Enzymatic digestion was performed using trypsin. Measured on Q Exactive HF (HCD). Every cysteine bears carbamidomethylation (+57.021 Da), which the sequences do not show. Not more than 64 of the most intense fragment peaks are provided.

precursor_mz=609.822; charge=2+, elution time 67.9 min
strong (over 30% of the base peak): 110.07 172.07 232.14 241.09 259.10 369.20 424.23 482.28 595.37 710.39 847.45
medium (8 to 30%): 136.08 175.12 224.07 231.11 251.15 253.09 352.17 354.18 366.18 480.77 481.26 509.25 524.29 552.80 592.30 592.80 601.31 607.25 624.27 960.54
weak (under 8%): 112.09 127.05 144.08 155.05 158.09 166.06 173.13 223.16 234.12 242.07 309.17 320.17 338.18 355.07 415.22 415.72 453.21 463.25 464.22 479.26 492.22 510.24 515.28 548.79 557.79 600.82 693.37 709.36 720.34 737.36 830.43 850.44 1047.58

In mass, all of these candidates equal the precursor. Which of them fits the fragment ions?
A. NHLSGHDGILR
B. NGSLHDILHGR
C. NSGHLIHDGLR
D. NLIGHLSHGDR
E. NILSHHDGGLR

B.

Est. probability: 0.99
Assignments:
| m/z | ion |
|---|---|
| 110.07 | imm(H) |
| 112.09 | imm(R-17) |
| 144.08 | a2 |
| 155.05 | b2-17 |
| 158.09 | y1-17 |
| 172.07 | b2 |
| 175.12 | y1 |
| 223.16 | internal-LH-28 |
| 231.11 | a3 |
| 232.14 | y2 |
| 241.09 | b3-18 |
| 242.07 | b3-17 |
| 251.15 | internal-LH |
| 253.09 | internal-HD |
| 259.10 | b3 |
| 320.17 | internal-SLH-18 |
| 338.18 | internal-SLH |
| 352.17 | y3-17 |
| 354.18 | b4-18 |
| 366.18 | internal-LHD |
| 369.20 | y3 |
| 415.22 | y7-18^2 |
| 415.72 | y7-17^2 |
| 424.23 | y7^2 |
| 453.21 | internal-SLHD |
| 479.26 | internal-LHDI |
| 480.77 | y8^2 |
| 482.28 | y4 |
| 492.22 | b5-17 |
| 509.25 | b5 |
| 515.28 | y9-18^2 |
| 524.29 | y9^2 |
| 552.80 | y10^2 |
| 595.37 | y5 |
| 600.82 | parent-18^2 |
| 601.31 | parent-17^2 |
| 607.25 | b6-17 |
| 624.27 | b6 |
| 693.37 | y6-17 |
| 709.36 | a7 |
| 710.39 | y6 |
| 737.36 | b7 |
| 830.43 | y7-17 |
| 847.45 | y7 |
| 850.44 | b8 |
| 960.54 | y8 |
| 1047.58 | y9 |